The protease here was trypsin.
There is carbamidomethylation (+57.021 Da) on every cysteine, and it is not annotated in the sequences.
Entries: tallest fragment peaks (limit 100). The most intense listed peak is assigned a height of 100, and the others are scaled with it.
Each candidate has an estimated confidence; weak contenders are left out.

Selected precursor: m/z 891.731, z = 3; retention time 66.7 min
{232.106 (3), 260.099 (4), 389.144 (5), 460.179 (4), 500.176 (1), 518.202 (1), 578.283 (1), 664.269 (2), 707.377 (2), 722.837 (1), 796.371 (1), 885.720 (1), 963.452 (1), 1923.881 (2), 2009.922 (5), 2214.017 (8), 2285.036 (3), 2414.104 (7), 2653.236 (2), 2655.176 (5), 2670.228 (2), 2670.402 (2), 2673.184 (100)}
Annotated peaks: 722.837 = y13++, 796.371 = y14++, 2009.922 = y18, 2214.017 = y20, 2285.036 = y21, 2414.104 = y22, 389.144 = b3, 460.179 = b4, 664.269 = b6, 885.720 = prec-H2O+++, 2673.184 = prec
Potential peptides:
1. CVEAGFSSIMFDGSHYPIDENVAK [0.90]
Molecular formula: C117H173N29O39S2; Calculated monoisotopic mass: 2672.1887 Da; Matched intensity: 83%; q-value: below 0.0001; Neutral mass: 2672.171 Da; Residues the ladder does not order: C1-V2, G5-F6, S7-M10, D12-K24